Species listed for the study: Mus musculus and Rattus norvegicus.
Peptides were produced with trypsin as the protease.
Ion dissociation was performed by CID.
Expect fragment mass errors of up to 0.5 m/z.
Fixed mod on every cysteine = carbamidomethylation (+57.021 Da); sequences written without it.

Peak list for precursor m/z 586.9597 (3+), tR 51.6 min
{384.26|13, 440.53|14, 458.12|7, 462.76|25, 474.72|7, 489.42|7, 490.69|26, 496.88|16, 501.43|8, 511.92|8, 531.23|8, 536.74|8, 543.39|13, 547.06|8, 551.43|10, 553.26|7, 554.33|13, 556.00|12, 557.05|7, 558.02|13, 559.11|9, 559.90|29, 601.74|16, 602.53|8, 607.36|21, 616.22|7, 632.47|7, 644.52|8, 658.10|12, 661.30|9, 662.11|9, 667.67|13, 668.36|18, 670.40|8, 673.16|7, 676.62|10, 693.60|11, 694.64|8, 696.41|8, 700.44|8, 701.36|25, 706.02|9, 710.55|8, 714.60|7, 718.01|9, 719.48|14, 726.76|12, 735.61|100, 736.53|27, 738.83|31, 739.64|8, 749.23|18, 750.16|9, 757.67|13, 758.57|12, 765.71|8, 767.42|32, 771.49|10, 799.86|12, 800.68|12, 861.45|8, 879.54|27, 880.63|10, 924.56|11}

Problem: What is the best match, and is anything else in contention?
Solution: {"HSSLENVLCETSLAAK": "secure, 99%"}

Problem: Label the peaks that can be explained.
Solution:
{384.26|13 [b7++ or y4-H2O], 440.53|14 [y8++], 458.12|7 [none], 462.76|25 [none], 474.72|7 [none], 489.42|7 [y5], 490.69|26 [none], 496.88|16 [y9++], 501.43|8 [none], 511.92|8 [b9-H2O++], 531.23|8 [none], 536.74|8 [none], 543.39|13 [none], 547.06|8 [none], 551.43|10 [none], 553.26|7 [none], 554.33|13 [b5], 556.00|12 [none], 557.05|7 [none], 558.02|13 [none], 559.11|9 [none], 559.90|29 [none], 601.74|16 [none], 602.53|8 [none], 607.36|21 [none], 616.22|7 [none], 632.47|7 [none], 644.52|8 [none], 658.10|12 [none], 661.30|9 [none], 662.11|9 [none], 667.67|13 [none], 668.36|18 [b6], 670.40|8 [b12-H2O++], 673.16|7 [none], 676.62|10 [none], 693.60|11 [none], 694.64|8 [none], 696.41|8 [none], 700.44|8 [none], 701.36|25 [none], 706.02|9 [none], 710.55|8 [none], 714.60|7 [none], 718.01|9 [none], 719.48|14 [y7], 726.76|12 [none], 735.61|100 [b13++], 736.53|27 [none], 738.83|31 [none], 739.64|8 [none], 749.23|18 [none], 750.16|9 [none], 757.67|13 [none], 758.57|12 [none], 765.71|8 [none], 767.42|32 [b7], 771.49|10 [b14++], 799.86|12 [none], 800.68|12 [none], 861.45|8 [y8-H2O], 879.54|27 [y8], 880.63|10 [y8 13C], 924.56|11 [none]}